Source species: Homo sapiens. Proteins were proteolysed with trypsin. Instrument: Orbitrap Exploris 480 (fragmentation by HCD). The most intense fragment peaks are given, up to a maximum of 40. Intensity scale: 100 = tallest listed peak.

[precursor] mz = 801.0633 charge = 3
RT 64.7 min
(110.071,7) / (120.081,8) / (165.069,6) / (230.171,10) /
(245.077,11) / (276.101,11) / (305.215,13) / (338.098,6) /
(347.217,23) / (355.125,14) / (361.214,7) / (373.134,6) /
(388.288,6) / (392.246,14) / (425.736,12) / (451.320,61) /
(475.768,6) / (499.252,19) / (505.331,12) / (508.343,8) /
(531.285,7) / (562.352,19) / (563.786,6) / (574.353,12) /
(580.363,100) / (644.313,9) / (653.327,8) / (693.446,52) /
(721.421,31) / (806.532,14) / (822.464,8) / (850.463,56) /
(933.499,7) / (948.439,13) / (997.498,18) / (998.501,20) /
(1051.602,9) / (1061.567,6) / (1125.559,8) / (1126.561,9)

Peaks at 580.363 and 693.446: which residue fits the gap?
The gap amounts to 113.083; the matching residue is leucine or isoleucine (L/I) at residue mass 113.084.

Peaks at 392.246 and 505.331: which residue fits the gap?
gap=113.085; residue=leucine or isoleucine (L/I); residue mass=113.084

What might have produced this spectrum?
(+304.21)-SLS(+79.97)FEM(+15.99)QQDELIEK(+304.21) - 99%

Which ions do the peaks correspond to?
y1 451.32; y2 580.36; y3 693.45; y4 806.53; b1 392.25; b2 505.33; b5 948.44; y2-H2O 562.35; b3-H3PO4 574.35; b4-H3PO4 721.42; b5-H3PO4 850.46; b6-H3PO4 997.50; b7-H3PO4 1125.56; int(DE) 245.08; int(M(+15.99)Q) 276.10; int(QDE-H2O) 355.13; int(QDE) 373.13; imm. F 120.08; cleaved tag 305.22; b6-H3PO4 13C 998.50; b7-H3PO4 13C 1126.56